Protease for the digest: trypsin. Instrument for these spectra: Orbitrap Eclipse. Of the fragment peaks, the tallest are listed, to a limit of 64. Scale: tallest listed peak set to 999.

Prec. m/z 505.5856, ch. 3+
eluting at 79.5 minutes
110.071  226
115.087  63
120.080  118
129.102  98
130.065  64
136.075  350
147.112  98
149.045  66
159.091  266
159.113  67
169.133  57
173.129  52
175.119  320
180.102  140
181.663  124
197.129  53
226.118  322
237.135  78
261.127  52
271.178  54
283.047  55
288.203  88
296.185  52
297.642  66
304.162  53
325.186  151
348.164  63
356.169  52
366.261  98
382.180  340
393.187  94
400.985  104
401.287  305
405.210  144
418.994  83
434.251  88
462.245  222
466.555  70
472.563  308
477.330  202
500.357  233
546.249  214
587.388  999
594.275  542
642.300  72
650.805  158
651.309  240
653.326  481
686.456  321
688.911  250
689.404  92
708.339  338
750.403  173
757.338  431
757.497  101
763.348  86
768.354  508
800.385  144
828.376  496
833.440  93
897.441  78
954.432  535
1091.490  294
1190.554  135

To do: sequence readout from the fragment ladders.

With m/z 505.5856 and charge 3+, the precursor has a neutral mass of 1513.735 Da.

y ladder as read from the C-terminus, with water plus a proton (19.018) as the base:
y1 175.119: +156.101 = R
y2 304.162: +129.043 = E
y3 405.210: +101.048 = T
y5 653.326: +248.116 = maybe F + T; order not shown
y6 768.354: +115.028 = D
y7 954.432: +186.078 = W
y8 1091.490: +137.058 = H
y9 1190.554: +99.064 = V
The last y ion falls 324.19 short of MH+, which corresponds to a gap (residues unknown)

b ions: N-terminus first, starting mass one proton (1.007):
b2 197.129: +196.122 = maybe P + V; order not shown
b3 325.186: +128.057 = Q

Together the steps give (196.122 Da)QVHWD(248.116 Da)TER, with each open stretch written as its mass.

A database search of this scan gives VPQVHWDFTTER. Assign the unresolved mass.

VP accounts for the 196.122 gap (calc. 196.121).
FT accounts for the 248.116 gap (calc. 248.116).
Total: 1513.731 Da calculated, 1513.735 Da from the precursor.

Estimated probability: 99%
Assigned peaks: imm(H) 110.071; imm(F) 120.080; imm(W) 159.091; a2 169.133; y1 175.119; b2 197.129; y2 304.162; b3 325.186; y3 405.210; internal PQVH 462.245; y11^3+ 472.563; y8^2+ 546.249; y10-H2O^2+ 650.805; y10-H2O^2+ 13C 651.309; y5 653.326; y11^2+ 708.339; internal PQVHWD 763.348; y6 768.354; y7 954.432; y8 1091.490; y9 1190.554